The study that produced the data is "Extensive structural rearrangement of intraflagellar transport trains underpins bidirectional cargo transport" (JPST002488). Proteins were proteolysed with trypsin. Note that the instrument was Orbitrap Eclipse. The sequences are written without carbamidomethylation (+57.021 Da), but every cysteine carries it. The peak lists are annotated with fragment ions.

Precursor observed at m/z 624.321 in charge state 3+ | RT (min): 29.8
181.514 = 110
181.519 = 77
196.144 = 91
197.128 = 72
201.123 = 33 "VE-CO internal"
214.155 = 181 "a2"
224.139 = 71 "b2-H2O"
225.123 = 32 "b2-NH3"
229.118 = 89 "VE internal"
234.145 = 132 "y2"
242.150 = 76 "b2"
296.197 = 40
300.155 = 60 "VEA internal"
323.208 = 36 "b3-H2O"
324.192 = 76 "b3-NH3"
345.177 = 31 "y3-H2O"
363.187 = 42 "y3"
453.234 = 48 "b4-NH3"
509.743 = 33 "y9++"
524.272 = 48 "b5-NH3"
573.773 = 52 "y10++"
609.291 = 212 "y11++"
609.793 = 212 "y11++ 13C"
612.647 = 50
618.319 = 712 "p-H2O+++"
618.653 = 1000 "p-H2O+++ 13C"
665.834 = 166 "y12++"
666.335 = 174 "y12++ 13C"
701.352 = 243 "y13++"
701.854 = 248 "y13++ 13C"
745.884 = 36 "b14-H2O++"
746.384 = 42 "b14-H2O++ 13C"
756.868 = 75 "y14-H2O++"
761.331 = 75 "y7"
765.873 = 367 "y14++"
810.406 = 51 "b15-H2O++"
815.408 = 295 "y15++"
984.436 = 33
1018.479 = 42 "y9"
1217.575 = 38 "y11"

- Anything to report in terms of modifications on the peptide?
  No, none to report.

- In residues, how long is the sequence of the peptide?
  It has 17 residues.

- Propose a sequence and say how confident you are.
  QLVEALAQTRPGEDESK
How sure: 0.99